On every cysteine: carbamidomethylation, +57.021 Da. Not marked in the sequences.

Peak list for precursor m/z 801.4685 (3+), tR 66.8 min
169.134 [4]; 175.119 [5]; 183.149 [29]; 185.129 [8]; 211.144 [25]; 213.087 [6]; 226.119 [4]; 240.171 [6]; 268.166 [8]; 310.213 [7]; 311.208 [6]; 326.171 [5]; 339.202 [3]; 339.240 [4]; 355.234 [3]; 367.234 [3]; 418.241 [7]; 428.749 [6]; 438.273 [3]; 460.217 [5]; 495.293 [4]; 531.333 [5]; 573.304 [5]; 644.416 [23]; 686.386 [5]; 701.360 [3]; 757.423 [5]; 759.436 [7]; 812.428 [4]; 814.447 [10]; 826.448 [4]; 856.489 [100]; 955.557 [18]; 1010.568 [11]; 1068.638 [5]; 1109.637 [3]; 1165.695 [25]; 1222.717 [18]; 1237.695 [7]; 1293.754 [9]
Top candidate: ALIGPYAAGPVVAGPIVPDLLAATR, probability 99%
Modified residues: none; Cleavages seen: 15 of 24; From protein: Helix-turn-helix domain-containing protein (OGH68_10875, A0ABY6I4N4); Protein positions: 244-268; Residues the ladder does not order: A1-L2, I3-G4, P5-A7, P10-V11, D19-L21, A22-T24
Peak assignments:
y1: 175.12
internal PI-CO: 183.15
b2: 185.13
internal PI: 211.14
internal PD: 213.09
internal AGP: 226.12
internal IGP: 268.17
internal PIV: 310.21
internal PDL: 326.17
internal AGPI: 339.20
b4: 355.23
internal PVVA: 367.23
y4: 418.24
y8^2+: 428.75
internal PYAAG: 460.22
b7: 686.39
b8: 757.42
y7: 759.44
b9: 814.45
y8: 856.49
y9: 955.56
b11: 1010.57
y10: 1068.64
b12: 1109.64
y11: 1165.70
y12: 1222.72
b14: 1237.70
y13: 1293.75

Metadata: Species of origin: Streptomyces peucetius subsp. caesius. The protease used was trypsin. Acquisition: HCD on Q Exactive HF.